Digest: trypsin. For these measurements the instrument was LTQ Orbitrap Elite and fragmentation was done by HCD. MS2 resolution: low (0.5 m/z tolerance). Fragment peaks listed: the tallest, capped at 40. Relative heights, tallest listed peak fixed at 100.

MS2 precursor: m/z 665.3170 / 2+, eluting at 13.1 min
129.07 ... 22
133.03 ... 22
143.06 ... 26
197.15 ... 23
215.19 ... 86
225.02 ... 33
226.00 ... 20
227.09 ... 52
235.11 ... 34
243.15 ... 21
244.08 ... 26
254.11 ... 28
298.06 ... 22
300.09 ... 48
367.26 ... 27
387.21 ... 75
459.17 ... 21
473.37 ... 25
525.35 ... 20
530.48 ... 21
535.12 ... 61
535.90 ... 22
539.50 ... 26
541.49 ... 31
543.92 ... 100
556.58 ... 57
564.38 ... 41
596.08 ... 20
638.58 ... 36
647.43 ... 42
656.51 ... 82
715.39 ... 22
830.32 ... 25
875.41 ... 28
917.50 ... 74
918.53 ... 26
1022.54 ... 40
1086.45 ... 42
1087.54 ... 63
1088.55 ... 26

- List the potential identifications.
  ELGLSDNKHTTD
Confidence in the match: firm, 99%
Competing matches: none

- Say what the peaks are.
  235.11: y2, 473.37: y4, 715.39: y6, 830.32: y7, 917.50: y8, 459.17: y8^2+, 1087.54: y10, 243.15: b2, 300.09: b3, 225.02: b2-H2O, 215.19: a2, 656.51: p-H2O^2+, 918.53: y8 13C, 1088.55: y10 13C